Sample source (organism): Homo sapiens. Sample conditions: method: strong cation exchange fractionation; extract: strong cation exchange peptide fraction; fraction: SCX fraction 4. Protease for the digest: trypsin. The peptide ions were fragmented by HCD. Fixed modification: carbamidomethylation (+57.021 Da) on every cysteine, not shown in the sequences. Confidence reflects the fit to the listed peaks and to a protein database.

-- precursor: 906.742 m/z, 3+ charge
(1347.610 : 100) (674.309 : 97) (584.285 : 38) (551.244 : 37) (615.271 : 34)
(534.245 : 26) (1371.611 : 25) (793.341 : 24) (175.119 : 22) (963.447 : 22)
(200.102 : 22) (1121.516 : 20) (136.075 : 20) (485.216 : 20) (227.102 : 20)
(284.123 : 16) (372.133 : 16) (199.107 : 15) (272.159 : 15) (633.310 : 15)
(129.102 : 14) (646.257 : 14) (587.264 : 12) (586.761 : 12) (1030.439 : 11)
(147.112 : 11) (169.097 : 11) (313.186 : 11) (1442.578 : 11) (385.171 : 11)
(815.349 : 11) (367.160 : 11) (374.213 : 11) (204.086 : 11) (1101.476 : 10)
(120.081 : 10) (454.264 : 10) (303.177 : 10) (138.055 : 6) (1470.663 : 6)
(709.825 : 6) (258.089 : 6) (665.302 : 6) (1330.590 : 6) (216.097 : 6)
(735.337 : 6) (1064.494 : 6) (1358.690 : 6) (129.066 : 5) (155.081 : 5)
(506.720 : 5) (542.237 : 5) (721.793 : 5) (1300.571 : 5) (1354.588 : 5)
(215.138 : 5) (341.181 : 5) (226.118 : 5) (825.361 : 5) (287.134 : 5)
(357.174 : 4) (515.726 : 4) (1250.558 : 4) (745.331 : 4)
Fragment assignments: y1 175.12 | y2 303.18 | y3 374.21 | y4 534.25 | y5 633.31 | y6 793.34 | y8 963.45 | y9 1064.49 | y10 1121.52 | y11 1250.56 | y12 1347.61 | y12^2 674.31 | y13^2 709.83 | b4 372.13 | b5 485.22 | b6 584.29 | b8 815.35 | b10 1030.44 | b11 1101.48 | b14 1300.57 | b15 1371.61 | y12-NH3 1330.59 | y12-H2O^2 665.30 | b15-NH3 1354.59 | internal-AG 129.07 | internal-GP 155.08 | internal-AP 169.10 | internal-PE-CO 199.11 | internal-QA 200.10 | internal-SQ 216.10 | internal-PE 227.10 | internal-TGL 272.16 | internal-PEG 284.12 | internal-ASQ 287.13 | internal-PEGT 385.17
Candidate: CGPGLVCASQAAGAAPEGTGLCVCAQR 0.99
Modified residues: only the fixed ones | Formula: C108H180N36O38S4 | Monoisotopic mass: 2717.2142 Da | Share of listed intensity explained: 69% | Bond coverage: 18 of 26 | Protein: Insulin-like growth factor-binding protein-like 1 (IGFBPL1, Q8WX77) | Residues: 85-111 | Residues the ladder does not order: C1-G4, C7-A8, S9-Q10, A12-A14, G20-L21